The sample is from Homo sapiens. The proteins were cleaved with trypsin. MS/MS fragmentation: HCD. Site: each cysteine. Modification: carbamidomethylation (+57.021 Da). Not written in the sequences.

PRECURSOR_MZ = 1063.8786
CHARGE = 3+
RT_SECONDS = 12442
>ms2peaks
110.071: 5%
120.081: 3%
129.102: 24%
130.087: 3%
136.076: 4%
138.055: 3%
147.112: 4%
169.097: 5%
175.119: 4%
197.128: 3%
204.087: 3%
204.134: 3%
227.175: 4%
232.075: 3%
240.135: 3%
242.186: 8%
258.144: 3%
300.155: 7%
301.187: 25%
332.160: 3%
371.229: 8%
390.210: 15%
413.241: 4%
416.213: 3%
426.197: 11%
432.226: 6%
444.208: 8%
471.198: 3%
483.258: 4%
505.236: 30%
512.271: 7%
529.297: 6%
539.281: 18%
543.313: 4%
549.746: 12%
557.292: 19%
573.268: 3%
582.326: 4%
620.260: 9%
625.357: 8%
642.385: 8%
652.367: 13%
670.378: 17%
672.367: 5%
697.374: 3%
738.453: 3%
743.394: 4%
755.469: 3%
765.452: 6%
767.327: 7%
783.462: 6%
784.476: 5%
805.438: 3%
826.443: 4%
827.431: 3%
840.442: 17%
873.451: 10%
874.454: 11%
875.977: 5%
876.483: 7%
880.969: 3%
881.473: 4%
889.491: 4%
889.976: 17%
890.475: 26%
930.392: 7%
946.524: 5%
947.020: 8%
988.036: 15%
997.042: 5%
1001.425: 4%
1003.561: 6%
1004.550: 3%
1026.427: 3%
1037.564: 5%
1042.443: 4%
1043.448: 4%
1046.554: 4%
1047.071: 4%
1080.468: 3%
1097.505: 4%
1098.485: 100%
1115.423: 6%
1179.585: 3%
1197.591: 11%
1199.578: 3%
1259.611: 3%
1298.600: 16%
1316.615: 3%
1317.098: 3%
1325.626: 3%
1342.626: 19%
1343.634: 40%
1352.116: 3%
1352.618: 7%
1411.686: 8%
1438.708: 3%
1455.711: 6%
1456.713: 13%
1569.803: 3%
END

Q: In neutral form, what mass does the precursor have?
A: 3188.614 Da [(m/z − 1.00728) × 3].

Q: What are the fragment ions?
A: 1098.485: y9 | 505.236: y4 | 890.475: b17++ isotope | 889.976: b17++ | 840.442: b16++ | 1298.600: y11 | 390.210: y3 | 988.036: b19-H2O++ | 549.746: y9++ | 620.260: y5 | 371.229: b3 | 1411.686: y12 | 947.020: b18++ isotope | 242.186: b2 | 767.327: y6 | 930.392: y7 | 1037.564: b20-H2O++ | 169.097: PA internal | 110.071: imm. H | 946.524: b18++ | 997.042: b19++ | 175.119: y1 | 1001.425: y8 | 743.394: b7 | 483.258: PVTNA internal | 543.313: b5 | 136.076: imm. Y | 582.326: PVTNAV internal | 881.473: b17-H2O++ isotope | 258.144: KE internal | 1080.468: y9-H2O | 332.160: PAY internal | 240.135: KE-H2O internal | 197.128: PV internal | 120.081: imm. F | 880.969: b17-H2O++ | 697.374: b13++

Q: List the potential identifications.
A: LKETAEAFLGHPVTNAVITVPAYFN(deam)DSQR, 0.99